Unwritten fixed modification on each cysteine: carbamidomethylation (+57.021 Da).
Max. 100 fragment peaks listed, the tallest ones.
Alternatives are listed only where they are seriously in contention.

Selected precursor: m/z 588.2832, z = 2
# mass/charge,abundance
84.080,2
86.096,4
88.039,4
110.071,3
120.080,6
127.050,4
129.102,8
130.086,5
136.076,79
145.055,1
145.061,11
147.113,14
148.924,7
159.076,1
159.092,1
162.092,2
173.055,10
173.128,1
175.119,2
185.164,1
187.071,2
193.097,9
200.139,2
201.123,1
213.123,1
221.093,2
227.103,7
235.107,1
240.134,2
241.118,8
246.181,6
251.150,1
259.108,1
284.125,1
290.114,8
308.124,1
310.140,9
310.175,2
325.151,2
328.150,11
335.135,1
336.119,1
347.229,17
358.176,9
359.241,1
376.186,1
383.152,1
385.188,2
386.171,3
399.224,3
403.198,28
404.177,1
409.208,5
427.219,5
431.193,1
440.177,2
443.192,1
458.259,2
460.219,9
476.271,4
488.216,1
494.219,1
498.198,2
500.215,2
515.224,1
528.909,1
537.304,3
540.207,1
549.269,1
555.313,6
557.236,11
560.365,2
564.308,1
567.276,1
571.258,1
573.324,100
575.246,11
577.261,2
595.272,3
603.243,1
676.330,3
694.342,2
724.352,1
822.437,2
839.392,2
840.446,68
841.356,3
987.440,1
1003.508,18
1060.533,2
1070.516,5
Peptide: DGYN[Ammonia-loss]GLPETVK
Probability correct: 70%
Peak assignments: 84.080: immonium K-17, 86.096: immonium L/I, 88.039: a1, 129.102: y1-18, 130.086: y1-17, 136.076: immonium Y, 145.061: a2, 147.113: y1, 173.055: b2, 173.128: internal TV-28, 193.097: internal GY-28, 201.123: internal TV, 221.093: internal GY, 227.103: internal PE, 246.181: y2, 308.124: a3, 310.140: internal PET-18, 328.150: internal PET, 336.119: b3, 347.229: y3, 427.219: internal PETV, 431.193: internal YN[Ammonia-loss]GL, 458.259: y4-18, 476.271: y4, 555.313: y5-18, 573.324: y5, 575.246: a6, 603.243: b6, 822.437: y8-18, 840.446: y8, 1003.508: y9, 1060.533: y10

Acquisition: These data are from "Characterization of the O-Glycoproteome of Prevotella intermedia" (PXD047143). The material is from Prevotella intermedia ATCC 25611 = DSM 20706. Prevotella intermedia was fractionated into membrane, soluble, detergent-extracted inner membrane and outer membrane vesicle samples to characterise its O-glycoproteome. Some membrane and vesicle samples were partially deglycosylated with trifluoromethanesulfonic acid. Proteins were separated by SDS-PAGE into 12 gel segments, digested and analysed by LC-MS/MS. The sample: strain: ATCC 25611. Proteins were digested with trypsin. The mass spectrometer was Orbitrap Fusion Lumos.